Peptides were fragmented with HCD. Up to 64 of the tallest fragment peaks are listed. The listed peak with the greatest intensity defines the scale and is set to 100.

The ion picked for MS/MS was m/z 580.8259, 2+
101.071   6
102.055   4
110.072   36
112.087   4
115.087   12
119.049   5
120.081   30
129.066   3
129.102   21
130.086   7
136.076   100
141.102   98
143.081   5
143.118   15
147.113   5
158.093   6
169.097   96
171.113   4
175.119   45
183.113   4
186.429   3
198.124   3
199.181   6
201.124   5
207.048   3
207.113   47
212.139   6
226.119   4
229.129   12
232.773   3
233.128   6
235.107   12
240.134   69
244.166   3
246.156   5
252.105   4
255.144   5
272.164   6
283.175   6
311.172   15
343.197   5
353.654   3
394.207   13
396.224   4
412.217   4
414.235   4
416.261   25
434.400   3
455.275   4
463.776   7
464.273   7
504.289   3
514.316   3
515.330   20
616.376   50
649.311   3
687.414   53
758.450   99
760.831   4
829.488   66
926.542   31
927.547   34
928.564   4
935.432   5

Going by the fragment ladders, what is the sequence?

The precursor ion (m/z 580.8259, charge 2+) has a neutral mass of 1159.637 Da.

y ladder, read from the C-terminal end, beginning with water plus a proton (19.018):
y1 175.119: +156.101 = R
y2 246.156: +71.037 = A
y4 416.261: +170.105 = a mass that would fit A + V, or G + L/I
y5 515.330: +99.069 = V
y6 616.376: +101.046 = T
y7 687.414: +71.038 = A
y8 758.450: +71.036 = A
y9 829.488: +71.038 = A
y10 926.542: +97.054 = P
MH+ minus the last y ion: 234.10 = a mass that would fit A + Y, or F + S, or H + P

That gives [234.10]PAAATV[170.105]AR; these steps do not settle the rest.

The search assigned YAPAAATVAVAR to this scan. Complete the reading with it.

- YA: calculated 234.100, observed 234.10
- AV: calculated 170.106, observed 170.105
Whole peptide: calculated 1159.635 Da, measured 1159.637.

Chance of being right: 0.99
Ion assignments:
112.087  immonium R-NH3
115.087  internal AA-CO
136.076  immonium Y
141.102  internal AP-CO
143.081  internal AA
143.118  internal VA-CO
158.093  y1-NH3
169.097  internal AP
171.113  internal VA
175.119  y1
183.113  internal TV-H2O
201.124  internal TV
207.113  a2
229.129  y2-NH3
235.107  b2
240.134  internal APA
246.156  y2
311.172  internal APAA
343.197  internal AATV
412.217  internal PAAAT
416.261  y4
463.776  y10^2+
515.330  y5
616.376  y6
687.414  y7
758.450  y8
829.488  y9
926.542  y10
927.547  y10 isotope